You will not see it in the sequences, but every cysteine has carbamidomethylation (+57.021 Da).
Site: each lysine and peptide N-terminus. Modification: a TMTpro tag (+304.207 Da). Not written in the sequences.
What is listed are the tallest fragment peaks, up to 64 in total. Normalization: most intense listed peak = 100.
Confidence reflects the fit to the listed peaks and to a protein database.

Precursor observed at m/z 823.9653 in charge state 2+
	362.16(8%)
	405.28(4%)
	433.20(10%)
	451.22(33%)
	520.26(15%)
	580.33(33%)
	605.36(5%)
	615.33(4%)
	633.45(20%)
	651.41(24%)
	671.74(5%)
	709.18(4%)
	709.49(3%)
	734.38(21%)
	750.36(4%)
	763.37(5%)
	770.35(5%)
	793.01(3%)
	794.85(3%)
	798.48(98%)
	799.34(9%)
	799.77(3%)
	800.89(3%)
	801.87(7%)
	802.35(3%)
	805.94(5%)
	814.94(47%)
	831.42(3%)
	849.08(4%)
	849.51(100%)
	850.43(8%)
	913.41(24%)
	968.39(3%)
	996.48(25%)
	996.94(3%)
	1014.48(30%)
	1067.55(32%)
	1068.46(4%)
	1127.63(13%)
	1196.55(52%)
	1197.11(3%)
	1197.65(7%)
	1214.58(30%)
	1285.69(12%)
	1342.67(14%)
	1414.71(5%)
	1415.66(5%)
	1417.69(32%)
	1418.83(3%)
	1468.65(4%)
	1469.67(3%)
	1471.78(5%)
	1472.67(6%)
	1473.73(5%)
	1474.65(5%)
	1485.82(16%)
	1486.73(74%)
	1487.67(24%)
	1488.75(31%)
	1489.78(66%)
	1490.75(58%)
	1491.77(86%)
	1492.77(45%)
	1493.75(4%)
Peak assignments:
451.22  y1
580.33  y2
651.41  y3
798.48  y4
913.41  y5
1014.48  y6
1127.63  y7
1214.58  y8
1285.69  y9
362.16  b1
433.20  b2
520.26  b3
633.45  b4
734.38  b5
849.51  b6
996.48  b7
1067.55  b8
1196.55  b9
615.33  b4-H2O
831.42  b6-H2O
405.28  a2
605.36  a4
968.39  a7
814.94  precursor-H2O^2
799.34  y4 isotope
850.43  b6 isotope
1068.46  b8 isotope
Peptide: GASLTDFAEK
Assignment confidence: very high
Modifications: only the fixed ones; Explained intensity: 54%; Protein: Translation initiation factor IF-2 (infB, A0A291QGN2); Position in protein: 24-33; Protein's organism: Streptomyces formicae

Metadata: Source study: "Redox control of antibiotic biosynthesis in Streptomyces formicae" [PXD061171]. Sample species: Streptomyces formicae. Experimental condition: material: whole-cell biomass; medium: SFM agar; time: 5 days growth. Proteins were digested with trypsin. How were the spectra acquired? On Orbitrap Eclipse, using CID. MS2 resolution: low (0.5 m/z tolerance).